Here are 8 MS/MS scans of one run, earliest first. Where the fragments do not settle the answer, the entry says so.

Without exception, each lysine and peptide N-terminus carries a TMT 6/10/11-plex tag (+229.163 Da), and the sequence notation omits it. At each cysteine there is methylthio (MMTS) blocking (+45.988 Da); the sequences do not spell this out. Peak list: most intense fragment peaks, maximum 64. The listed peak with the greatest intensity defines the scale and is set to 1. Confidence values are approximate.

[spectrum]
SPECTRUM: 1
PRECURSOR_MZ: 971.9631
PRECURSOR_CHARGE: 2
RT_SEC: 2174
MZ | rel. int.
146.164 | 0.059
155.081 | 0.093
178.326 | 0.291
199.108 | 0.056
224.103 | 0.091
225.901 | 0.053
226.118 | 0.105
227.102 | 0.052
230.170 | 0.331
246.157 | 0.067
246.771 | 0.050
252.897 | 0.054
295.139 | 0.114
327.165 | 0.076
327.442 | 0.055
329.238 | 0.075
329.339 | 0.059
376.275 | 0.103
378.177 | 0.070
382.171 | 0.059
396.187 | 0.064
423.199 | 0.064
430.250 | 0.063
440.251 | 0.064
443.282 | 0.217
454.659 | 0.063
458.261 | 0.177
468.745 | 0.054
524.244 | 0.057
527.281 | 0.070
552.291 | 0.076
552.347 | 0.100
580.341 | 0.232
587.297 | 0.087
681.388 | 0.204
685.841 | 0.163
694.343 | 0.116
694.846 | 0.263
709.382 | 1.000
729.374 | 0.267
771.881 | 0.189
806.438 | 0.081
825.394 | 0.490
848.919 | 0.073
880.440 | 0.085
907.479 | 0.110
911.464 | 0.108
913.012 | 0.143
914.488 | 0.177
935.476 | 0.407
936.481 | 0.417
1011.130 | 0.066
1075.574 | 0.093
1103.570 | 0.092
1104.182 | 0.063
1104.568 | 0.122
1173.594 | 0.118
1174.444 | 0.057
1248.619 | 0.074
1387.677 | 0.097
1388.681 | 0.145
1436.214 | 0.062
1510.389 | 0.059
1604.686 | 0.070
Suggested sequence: VNHEPEPASGAS[+79.9663]PGATI
Est. probability: 95%
Formula: C77[13C]4H129N21[15N]O31P | Precursor mass error: +4.1 ppm | Cleavages seen: 8 of 16 | From protein: Myc box-dependent-interacting protein 1 (Bin1, O08539) | Taxon: Mus musculus
Peak labels: 458.261 = y5, 329.238 = b1, 443.282 = b2, 580.341 = b3, 709.382 = b4, 806.438 = b5, 935.476 = b6, 1103.570 = b8, 552.291 = b8++, 440.251 = y5-H2O, 527.281 = y6-H3PO4, 1387.677 = b12-H3PO4, 694.343 = b12-H3PO4++, 552.347 = a3, 681.388 = a4, 907.479 = a6, 1075.574 = a8, 226.118 = internal PGA, 327.165 = internal PGAT, 230.170 = intact tag, 936.481 = b6 iso1, 1104.568 = b8 iso1, 1388.681 = b12-H3PO4 iso1

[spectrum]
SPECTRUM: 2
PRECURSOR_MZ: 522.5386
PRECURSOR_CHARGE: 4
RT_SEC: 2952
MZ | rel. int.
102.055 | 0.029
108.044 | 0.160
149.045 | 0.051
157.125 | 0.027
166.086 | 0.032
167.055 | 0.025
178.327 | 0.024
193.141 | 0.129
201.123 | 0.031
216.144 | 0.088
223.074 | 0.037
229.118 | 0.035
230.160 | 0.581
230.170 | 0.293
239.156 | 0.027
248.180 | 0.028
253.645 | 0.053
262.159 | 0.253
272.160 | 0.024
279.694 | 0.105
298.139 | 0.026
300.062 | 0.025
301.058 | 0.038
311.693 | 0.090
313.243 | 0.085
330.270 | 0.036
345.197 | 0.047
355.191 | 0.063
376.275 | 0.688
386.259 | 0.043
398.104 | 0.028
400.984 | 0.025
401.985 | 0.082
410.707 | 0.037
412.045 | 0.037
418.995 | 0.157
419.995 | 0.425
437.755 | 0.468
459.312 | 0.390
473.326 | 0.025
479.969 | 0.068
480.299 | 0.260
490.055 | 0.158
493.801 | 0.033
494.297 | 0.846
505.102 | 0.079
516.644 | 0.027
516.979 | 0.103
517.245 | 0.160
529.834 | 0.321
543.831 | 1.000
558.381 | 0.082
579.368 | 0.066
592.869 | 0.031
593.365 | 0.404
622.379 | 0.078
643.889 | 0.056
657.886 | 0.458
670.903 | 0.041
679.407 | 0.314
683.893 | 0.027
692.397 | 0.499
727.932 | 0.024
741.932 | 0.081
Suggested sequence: DGDKLVVECVM[+15.9949]K with an M+2 precursor
Est. probability: 99%
Formula: C81[13C]12H160N17[15N]3O26S3 | Cleavages seen: 10 of 11 | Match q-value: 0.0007 | From protein: Fatty acid-binding protein, adipocyte (Fabp4, P04117) | Taxon: Mus musculus
Peak labels: 376.275 = y1, 262.159 = y2++, 622.379 = y3, 311.693 = y3++, 345.197 = b1, 517.245 = b3, 437.755 = b4++, 494.297 = b5++, 543.831 = b6++, 593.365 = b7++, 657.886 = b8++, 459.312 = y2-CH4SO, 230.160 = y2-CH4SO++, 253.645 = y2-NH3++, 558.381 = y3-CH4SO, 279.694 = y3-CH4SO++, 201.123 = internal VE-CO, 229.118 = internal VE, 102.055 = Imm-E, 230.170 = intact tag

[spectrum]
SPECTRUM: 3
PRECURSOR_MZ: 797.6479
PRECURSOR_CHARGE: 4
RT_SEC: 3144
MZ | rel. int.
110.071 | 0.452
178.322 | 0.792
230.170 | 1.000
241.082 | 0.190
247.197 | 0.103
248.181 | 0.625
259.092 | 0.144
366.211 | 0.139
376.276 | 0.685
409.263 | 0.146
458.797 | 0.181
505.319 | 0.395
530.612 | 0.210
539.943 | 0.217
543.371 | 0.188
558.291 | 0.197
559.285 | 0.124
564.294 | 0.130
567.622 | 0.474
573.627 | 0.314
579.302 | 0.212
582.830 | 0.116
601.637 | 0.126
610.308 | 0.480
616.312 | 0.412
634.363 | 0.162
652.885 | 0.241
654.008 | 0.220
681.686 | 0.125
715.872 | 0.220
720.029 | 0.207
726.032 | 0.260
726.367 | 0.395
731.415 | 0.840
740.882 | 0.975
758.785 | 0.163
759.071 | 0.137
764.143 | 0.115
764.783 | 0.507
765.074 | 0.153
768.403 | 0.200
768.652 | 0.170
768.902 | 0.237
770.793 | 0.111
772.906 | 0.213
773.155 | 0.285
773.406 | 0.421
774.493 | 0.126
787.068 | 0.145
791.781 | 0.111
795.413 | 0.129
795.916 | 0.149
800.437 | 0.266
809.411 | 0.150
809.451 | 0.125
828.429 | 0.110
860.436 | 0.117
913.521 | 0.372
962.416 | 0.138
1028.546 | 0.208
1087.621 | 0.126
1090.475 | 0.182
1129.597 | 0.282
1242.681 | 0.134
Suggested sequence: TKEVCVSGGDHTQLTDLS[+79.9663]PEEK with an M+1 precursor
Est. probability: 95%
Formula: C123[13C]12H224N30[15N]3O48PS2 | Cleavages seen: 13 of 21 | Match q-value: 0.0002 | From protein: A-kinase anchor protein 12 (Akap12, Q9WTQ5) | Taxon: Mus musculus
Peak labels: 376.276 = y1, 505.319 = y2, 634.363 = y3, 731.415 = y4, 366.211 = y4++, 409.263 = b3++, 458.797 = b4++, 582.830 = b6++, 740.882 = b10++, 809.411 = b11++, 539.943 = b11+++, 573.627 = b12+++, 616.312 = b13+++, 654.008 = b14+++, 726.032 = b16+++, 800.437 = y5-H3PO4, 913.521 = y6-H3PO4, 1028.546 = y7-H3PO4, 1129.597 = y8-H3PO4, 1242.681 = y9-H3PO4, 772.906 = precursor-H3PO4++++, 241.082 = internal EE-H2O, 259.092 = internal EE, 110.071 = Imm-H, 230.170 = intact tag, 726.367 = b16+++ iso1, 773.155 = precursor-H3PO4++++ iso1, 773.406 = precursor-H3PO4++++ iso2

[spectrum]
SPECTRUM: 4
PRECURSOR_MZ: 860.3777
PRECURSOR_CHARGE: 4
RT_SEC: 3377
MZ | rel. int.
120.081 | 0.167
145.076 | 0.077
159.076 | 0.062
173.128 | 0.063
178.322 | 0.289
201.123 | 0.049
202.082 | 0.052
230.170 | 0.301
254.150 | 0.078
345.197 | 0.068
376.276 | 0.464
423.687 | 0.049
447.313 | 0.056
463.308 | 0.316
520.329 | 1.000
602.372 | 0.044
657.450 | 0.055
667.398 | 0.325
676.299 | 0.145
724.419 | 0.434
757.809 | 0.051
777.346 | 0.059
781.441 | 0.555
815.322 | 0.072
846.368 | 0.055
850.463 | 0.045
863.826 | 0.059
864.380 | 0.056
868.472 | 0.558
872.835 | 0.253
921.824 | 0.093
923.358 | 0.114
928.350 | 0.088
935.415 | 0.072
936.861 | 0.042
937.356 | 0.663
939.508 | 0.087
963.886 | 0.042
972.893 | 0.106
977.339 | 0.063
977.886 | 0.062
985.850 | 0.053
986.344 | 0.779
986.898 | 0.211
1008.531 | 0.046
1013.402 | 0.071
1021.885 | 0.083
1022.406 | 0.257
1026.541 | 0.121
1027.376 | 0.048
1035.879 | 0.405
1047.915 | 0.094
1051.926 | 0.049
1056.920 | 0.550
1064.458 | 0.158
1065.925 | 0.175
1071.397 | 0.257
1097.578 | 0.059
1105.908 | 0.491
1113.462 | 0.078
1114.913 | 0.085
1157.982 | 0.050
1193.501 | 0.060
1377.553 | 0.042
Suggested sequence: DSQ[+0.9840]DT[+79.9663]SAEQSDHDDEVASLASASGGFGSK with an M+1 precursor
Est. probability: 90%
Formula: C131[13C]8H216N35[15N]2O62P | Cleavages seen: 13 of 28 | From protein: Enhancer of mRNA-decapping protein 4 (Edc4, Q3UJB9) | Taxon: Mus musculus
Peak labels: 376.276 = y1, 463.308 = y2, 520.329 = y3, 667.398 = y4, 724.419 = y5, 781.441 = y6, 868.472 = y7, 939.508 = y8, 1026.541 = y9, 1097.578 = y10, 345.197 = b1, 676.299 = b4, 985.850 = b15++, 850.463 = y7-H2O, 1008.531 = y9-H2O, 846.368 = b6-H3PO4, 936.861 = b15-H3PO4++, 977.339 = b15-NH3++, 1105.908 = b18-NH3++, 159.076 = internal SA, 173.128 = internal SL-CO, 201.123 = internal SL, 202.082 = internal SGG, 120.081 = Imm-F, 230.170 = intact tag, 937.356 = b15-H3PO4++ iso1, 986.344 = b15++ iso1

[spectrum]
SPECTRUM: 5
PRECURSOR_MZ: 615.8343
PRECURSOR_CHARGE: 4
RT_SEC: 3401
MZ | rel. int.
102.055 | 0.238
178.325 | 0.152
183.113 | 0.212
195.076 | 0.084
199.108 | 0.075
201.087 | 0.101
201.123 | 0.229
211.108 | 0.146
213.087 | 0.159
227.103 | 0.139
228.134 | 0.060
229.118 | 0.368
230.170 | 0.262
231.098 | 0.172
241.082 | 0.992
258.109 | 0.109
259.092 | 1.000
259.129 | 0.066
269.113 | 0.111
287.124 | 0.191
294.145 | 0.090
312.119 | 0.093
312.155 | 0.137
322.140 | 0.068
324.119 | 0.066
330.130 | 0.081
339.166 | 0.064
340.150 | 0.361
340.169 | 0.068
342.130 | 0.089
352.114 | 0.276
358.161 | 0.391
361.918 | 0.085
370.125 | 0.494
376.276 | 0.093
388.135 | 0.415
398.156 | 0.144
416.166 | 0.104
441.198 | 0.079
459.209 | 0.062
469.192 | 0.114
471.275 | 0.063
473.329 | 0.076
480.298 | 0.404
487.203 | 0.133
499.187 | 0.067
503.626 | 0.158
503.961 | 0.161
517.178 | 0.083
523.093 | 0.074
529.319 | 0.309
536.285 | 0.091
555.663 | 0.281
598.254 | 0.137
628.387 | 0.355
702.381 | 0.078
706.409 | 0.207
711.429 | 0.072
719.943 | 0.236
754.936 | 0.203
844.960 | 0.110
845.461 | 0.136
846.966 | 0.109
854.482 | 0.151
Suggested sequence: no peptide assigned

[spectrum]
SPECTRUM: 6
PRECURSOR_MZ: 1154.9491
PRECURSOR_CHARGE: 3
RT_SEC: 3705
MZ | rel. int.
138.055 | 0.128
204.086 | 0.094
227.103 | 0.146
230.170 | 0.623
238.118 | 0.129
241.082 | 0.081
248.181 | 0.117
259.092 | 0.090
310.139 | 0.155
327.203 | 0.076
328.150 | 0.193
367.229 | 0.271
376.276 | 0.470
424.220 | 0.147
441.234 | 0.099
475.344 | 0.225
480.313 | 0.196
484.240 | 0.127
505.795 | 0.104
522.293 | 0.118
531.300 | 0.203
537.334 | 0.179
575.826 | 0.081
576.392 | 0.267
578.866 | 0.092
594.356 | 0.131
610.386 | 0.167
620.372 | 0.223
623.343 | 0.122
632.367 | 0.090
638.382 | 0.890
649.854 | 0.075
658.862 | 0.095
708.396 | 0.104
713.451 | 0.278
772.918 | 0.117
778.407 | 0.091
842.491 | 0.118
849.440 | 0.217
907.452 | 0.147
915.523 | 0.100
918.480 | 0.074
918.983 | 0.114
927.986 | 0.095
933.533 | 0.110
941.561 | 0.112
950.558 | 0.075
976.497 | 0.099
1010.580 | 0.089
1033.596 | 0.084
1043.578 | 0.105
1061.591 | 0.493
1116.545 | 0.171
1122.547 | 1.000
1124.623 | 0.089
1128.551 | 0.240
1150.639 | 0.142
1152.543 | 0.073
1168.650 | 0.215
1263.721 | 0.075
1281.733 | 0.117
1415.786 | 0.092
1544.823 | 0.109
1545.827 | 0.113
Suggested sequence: HLGTPPTQPSAVEPQTLVLGTS[+79.9663]VEHTVK with an M+1 precursor
Est. probability: 98%
Formula: C145[13C]8H252N37[15N]2O49P | Cleavages seen: 16 of 27 | From protein: Cardiomyopathy-associated protein 5 (Cmya5, E9QLJ0) | Taxon: Mus musculus
Peak labels: 376.276 = y1, 475.344 = y2, 576.392 = y3, 713.451 = y4, 842.491 = y5, 941.561 = y6, 367.229 = b1, 480.313 = b2, 537.334 = b3, 638.382 = b4, 933.533 = b7, 1061.591 = b8, 531.300 = b8++, 623.343 = b10++, 658.862 = b11++, 1415.786 = b12, 708.396 = b12++, 1544.823 = b13, 772.918 = b13++, 1010.580 = y7-H3PO4, 505.795 = y7-H3PO4++, 1168.650 = y9-H3PO4, 1281.733 = y10-H3PO4, 620.372 = b4-H2O, 915.523 = b7-H2O, 1043.578 = b8-H2O, 522.293 = b8-H2O++, 649.854 = b11-H2O++, 610.386 = a4, 1033.596 = a8, 227.103 = internal EP, 424.220 = internal PPTQ, 484.240 = internal PSAVE, 230.170 = intact tag, 1545.827 = b13 iso1

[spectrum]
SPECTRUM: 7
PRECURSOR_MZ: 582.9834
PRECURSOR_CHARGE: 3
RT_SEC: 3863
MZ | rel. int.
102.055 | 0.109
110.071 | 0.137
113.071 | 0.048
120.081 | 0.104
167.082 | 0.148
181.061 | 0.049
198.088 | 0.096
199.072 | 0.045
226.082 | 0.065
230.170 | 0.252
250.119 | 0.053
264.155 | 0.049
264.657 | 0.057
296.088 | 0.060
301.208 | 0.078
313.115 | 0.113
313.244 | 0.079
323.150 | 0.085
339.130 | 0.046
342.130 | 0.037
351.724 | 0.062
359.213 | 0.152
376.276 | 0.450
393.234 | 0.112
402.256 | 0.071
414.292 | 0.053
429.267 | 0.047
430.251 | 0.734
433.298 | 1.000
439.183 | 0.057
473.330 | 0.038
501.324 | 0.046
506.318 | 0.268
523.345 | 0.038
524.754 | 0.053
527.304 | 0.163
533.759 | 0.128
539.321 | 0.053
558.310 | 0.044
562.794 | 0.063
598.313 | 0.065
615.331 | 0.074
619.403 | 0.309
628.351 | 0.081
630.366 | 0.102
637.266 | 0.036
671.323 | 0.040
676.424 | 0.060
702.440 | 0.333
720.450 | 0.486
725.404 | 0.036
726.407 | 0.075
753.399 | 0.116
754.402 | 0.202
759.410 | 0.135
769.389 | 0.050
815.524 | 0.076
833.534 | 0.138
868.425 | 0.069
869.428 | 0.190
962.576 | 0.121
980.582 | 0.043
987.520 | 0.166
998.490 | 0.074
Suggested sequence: YILTLENSCGK with an M+2 precursor
Est. probability: 85%
Alternative assignments: YILTLEN[+0.9840]SCGK with an M+1 precursor 10%
Either deamidation, or the instrument picked a heavier isotope.
Formula: C71[13C]8H131N15[15N]2O22S2 | Cleavages seen: 8 of 10 | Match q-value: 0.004 | From protein: Titin (Ttn, A2ASS6) | Taxon: Mus musculus
Peak labels for the leading candidate: 376.276 = y1, 433.298 = y2, 393.234 = b1, 506.318 = b2, 619.403 = b3, 720.450 = b4, 833.534 = b5, 962.576 = b6, 702.440 = b4-H2O, 815.524 = b5-H2O, 102.055 = Imm-E, 230.170 = intact tag

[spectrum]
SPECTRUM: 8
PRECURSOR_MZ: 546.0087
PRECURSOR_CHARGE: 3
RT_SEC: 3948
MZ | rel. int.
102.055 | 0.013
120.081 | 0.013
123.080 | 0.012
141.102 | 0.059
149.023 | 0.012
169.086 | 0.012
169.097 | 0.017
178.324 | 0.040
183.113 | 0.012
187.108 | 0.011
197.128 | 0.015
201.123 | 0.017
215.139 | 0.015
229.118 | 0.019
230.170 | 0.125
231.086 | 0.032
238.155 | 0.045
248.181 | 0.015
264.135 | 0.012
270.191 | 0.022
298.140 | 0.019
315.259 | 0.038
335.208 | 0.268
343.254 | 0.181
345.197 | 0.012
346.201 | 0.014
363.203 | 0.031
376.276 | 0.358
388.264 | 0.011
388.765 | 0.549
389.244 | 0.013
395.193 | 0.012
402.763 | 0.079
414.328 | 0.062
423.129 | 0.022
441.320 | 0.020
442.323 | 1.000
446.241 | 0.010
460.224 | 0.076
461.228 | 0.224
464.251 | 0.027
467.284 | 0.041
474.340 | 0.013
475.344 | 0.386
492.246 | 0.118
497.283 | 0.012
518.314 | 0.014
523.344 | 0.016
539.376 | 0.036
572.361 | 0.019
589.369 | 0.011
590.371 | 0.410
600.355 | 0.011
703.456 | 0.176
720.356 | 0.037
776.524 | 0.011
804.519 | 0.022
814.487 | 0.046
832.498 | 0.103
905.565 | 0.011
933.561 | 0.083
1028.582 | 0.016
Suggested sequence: LVPPS[-18.0106]VELDVK
Est. probability: 85%
Alternative assignments: another sequence or form 15%
Formula: C71[13C]8H132N14[15N]2O20 | Precursor mass error: +1.8 ppm | Cleavages seen: 8 of 10 | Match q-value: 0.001 | From protein: Titin (Ttn, A2ASS6) | Taxon: Mus musculus
Peak labels: 376.276 = y1, 475.344 = y2, 590.371 = y3, 703.456 = y4, 832.498 = y5, 343.254 = b1, 442.323 = b2, 539.376 = b3, 804.519 = b6, 933.561 = b7, 572.361 = y3-H2O, 814.487 = y5-H2O, 315.259 = a1, 414.328 = a2, 776.524 = a6, 905.565 = a7, 141.102 = internal S[-18.0106]V-CO, 169.097 = internal S[-18.0106]V, 197.128 = internal VP, 201.123 = internal VE-CO, 229.118 = internal VE, 264.135 = internal PPS[-18.0106], 298.140 = internal S[-18.0106]VE, 363.203 = internal VPPS[-18.0106], 395.193 = internal PS[-18.0106]VE, 492.246 = internal PPS[-18.0106]VE, 102.055 = Imm-E, 230.170 = intact tag

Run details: Source species: Mus musculus. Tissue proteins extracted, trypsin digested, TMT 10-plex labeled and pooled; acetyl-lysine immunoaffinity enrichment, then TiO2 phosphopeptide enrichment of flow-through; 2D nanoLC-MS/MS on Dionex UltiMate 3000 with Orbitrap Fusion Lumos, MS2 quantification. Conditions of this sample: strain: C57BL/6J; material: quadriceps muscle; extract: TiO2 phosphopeptide enrichment (acetyl-lysine flow-through); sex: male; mixed groups: young, aged, aged + Corylin, pooled reference. Digest: trypsin. For these measurements the instrument was Orbitrap Fusion Lumos.